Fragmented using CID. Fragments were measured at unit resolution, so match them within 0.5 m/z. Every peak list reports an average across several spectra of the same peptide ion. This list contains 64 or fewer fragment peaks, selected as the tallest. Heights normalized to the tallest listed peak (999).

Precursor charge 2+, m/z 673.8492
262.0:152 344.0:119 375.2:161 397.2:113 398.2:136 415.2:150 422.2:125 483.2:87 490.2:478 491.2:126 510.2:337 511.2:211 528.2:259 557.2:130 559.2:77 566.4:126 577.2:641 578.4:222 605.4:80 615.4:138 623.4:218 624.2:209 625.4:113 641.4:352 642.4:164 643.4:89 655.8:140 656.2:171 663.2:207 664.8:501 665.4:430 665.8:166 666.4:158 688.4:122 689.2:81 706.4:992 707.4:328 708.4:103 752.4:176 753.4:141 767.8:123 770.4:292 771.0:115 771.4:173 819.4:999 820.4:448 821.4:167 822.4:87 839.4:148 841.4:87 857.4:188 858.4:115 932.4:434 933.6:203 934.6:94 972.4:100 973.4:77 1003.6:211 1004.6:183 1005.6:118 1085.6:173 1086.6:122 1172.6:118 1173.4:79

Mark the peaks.
y(2) 262.0, y(3) 375.2, y(4) 490.2, y(5) 577.2, y(6) 706.4, y(7) 819.4, y(8) 932.4, y(9) 1003.6, y(10)(2+) 566.4, b(4) 344.0, b(5) 415.2, b(6) 528.2, b(7) 641.4, b(8) 770.4, b(9) 857.4, b(10) 972.4, b(11) 1085.6, b(12) 1172.6, y(5)-H2O 559.2, b(5)-H2O 397.2, b(5)-NH3 398.2, b(6)-H2O 510.2, b(7)-H2O 623.4, b(8)-H2O 752.4, b(9)-H2O 839.4, parent-H2O(2+) 664.8, y(4) M+1 491.2, b(7) M+1 642.4, y(6) M+1 707.4, y(7) M+1 820.4, b(9) M+1 858.4, y(8) M+1 933.6, b(10) M+1 973.4, b(11) M+1 1086.6, b(12) M+1 1173.4

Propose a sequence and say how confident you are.
SGAQALLESDLSR
Conf.: 99%
Other possibilities: none

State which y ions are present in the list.
y2, y3, y4, y5, y6, y7, y8, y9 and y10.

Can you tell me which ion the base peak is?
It is y(7) at m/z 819.4: the last 7 residues (LESDLSR), charge 1+.

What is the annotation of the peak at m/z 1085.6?
m/z 1085.6 is labelled b(11), which refers to the first 11 residues (SGAQALLESDL), charge 1+.

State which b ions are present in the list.
b4, b5, b6, b7, b8, b9, b10, b11 and b12.